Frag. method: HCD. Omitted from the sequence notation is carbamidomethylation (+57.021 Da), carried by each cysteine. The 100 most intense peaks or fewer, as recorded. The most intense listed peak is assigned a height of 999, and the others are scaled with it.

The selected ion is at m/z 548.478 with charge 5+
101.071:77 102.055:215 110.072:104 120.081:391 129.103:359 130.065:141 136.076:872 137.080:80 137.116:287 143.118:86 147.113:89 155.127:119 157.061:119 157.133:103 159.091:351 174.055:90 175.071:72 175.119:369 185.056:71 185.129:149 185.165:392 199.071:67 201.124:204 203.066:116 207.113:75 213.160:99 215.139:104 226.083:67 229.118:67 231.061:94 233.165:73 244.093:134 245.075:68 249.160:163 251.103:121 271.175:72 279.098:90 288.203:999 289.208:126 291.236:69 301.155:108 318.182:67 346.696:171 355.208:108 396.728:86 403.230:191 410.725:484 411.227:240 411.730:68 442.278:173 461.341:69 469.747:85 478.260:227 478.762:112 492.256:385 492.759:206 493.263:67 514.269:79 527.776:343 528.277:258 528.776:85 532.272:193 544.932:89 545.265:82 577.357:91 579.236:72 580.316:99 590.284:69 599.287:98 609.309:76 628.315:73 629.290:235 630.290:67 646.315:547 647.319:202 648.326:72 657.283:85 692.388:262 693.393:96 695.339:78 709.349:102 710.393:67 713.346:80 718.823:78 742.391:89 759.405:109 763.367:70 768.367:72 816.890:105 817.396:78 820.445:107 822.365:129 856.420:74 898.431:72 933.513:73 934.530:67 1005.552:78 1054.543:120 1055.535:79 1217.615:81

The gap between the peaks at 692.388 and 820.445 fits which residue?
A difference of 128.057 is observed; it matches glutamine (Q), residue mass 128.059.

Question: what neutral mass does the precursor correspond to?
Multiplying (m/z − 1.00728) by 5 gives a neutral mass of 2737.354 Da.

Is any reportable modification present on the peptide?
None to report.

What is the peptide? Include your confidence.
{"LLRGHDQYAYDGKDYIALNEDLR": "85%", "LLRGHN(deam)QYAYDGKDYIALNEDLR": "5%"}

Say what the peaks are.
- immonium Q, 101.071
- immonium E, 102.055
- immonium H, 110.072
- immonium Y, 136.076
- immonium Y M+1, 137.080
- internal-IA-CO, 157.133
- y1, 175.119
- internal-IA, 185.129
- internal-DL-CO, 201.124
- internal-DL, 229.118
- internal-DQ, 244.093
- internal-ED, 245.075
- internal-YD-CO, 251.103
- y2-NH3, 271.175
- internal-YD, 279.098
- y2, 288.203
- y2 M+1, 289.208
- b6++, 346.696
- y3, 403.230
- b7++, 410.725
- b7++ M+1, 411.227
- b7++ M+2, 411.730
- b8++, 492.256
- b8++ M+1, 492.759
- b8++ M+2, 493.263
- b9++, 527.776
- b9++ M+1, 528.277
- b9++ M+2, 528.776
- y4, 532.272
- b14+++, 544.932
- b14+++ M+1, 545.265
- b5, 577.357
- b15+++, 599.287
- b10++, 609.309
- y5-NH3, 629.290
- y5-NH3 M+1, 630.290
- y5, 646.315
- y5 M+1, 647.319
- y5 M+2, 648.326
- b6, 692.388
- b6 M+1, 693.393
- y6, 759.405
- b14++, 816.890
- b14++ M+1, 817.396
- b7, 820.445
- b15++, 898.431
- b9, 1054.543
- b10, 1217.615

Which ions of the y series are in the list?
y1, y2, y3, y4, y5 and y6.

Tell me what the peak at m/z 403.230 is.
m/z 403.230 is due to y3, that is, the last 3 residues (DLR), charge 1+.

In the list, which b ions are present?
b5, b6, b7, b8, b9, b10, b14 and b15.